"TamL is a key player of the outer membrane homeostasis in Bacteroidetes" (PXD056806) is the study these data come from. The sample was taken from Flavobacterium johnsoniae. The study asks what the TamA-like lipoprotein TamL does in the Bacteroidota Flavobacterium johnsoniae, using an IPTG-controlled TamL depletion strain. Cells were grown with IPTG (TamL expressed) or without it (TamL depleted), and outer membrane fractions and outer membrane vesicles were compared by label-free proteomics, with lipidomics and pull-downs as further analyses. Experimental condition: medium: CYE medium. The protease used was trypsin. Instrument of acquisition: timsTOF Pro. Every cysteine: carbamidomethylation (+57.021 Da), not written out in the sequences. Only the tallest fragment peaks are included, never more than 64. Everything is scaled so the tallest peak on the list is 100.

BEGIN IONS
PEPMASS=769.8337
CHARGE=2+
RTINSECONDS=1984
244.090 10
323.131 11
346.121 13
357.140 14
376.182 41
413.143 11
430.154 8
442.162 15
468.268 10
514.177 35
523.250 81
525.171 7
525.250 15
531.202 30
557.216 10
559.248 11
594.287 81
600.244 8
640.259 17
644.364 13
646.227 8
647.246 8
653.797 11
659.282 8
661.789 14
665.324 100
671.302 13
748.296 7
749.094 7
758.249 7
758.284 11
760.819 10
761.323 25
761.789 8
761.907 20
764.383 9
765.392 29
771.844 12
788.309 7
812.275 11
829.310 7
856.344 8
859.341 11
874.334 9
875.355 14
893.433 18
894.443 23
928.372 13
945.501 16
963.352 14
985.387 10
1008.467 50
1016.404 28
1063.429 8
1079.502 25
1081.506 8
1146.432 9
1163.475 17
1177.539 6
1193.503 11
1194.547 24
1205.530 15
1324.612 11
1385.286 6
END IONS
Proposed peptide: SEENADEVAAFDNK
Posterior probability: 99%
Close rivals: none found
Modifications: none
Formula: C63H95N17O28
Monoisotopic mass: 1537.6532 Da
Precursor mass error: -0.3 ppm
Intensity explained: 58%
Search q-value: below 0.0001
Precursor neutral mass: 1537.653 Da
Order not fixed by the main ion series: S1-E2, D12-K14
Assigned peaks: 665.324 (y6+); 594.287 (y5+); 523.250 (y4+); 1008.467 (y9+); 376.182 (y3+); 514.177 (b5-NH3+); 531.202 (b5+); 1016.404 (b10+); 761.323 (precursor-NH3++); 1079.502 (y10+); 893.433 (y8+); 1163.475 (b11+); 442.162 (b4-H2O+); 661.789 (y12++); 346.121 (b3+); 244.090 (internal-EN); 760.819 (precursor-H2O++); 1146.432 (b11-NH3+); 764.383 (y7+); 874.334 (b8+); 856.344 (b8-H2O+); 646.227 (b6+); 430.154 (internal-ENAD); 758.249 (b7-NH3+)